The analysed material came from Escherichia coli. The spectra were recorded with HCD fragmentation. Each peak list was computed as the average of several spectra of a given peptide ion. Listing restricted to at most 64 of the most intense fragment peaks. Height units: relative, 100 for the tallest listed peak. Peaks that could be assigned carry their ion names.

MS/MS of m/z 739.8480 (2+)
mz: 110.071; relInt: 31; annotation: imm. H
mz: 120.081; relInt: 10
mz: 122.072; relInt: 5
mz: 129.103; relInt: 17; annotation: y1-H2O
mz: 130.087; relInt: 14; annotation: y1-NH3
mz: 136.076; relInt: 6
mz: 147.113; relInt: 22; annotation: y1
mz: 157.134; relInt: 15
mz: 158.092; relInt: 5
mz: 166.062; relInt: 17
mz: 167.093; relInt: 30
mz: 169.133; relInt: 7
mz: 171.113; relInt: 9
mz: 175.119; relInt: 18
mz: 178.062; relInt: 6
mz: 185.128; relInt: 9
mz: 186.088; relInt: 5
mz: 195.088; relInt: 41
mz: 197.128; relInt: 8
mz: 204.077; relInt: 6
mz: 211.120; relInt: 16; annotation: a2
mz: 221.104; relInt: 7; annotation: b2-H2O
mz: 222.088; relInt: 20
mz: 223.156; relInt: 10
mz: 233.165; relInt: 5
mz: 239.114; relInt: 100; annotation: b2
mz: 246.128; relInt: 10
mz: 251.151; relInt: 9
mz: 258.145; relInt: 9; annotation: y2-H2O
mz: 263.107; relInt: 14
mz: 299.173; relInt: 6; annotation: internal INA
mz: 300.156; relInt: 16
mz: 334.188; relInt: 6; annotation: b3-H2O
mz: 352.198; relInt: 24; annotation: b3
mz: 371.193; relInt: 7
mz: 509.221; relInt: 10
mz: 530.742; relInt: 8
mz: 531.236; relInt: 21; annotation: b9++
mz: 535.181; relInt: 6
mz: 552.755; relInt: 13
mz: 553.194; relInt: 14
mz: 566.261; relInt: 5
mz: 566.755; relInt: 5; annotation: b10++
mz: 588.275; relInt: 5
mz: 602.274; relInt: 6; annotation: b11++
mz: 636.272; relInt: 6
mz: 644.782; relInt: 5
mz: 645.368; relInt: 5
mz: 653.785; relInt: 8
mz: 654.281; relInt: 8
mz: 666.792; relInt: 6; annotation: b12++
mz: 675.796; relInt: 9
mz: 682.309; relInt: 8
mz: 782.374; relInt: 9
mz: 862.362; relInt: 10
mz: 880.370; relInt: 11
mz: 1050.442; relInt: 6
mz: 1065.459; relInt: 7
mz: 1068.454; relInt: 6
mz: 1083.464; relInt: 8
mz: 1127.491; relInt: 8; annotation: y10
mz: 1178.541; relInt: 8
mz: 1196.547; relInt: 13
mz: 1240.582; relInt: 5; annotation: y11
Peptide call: THLTEDVINAAEK and a potassium ion in place of a proton (+37.956 Da), position not fixed by the fragments, probability 99%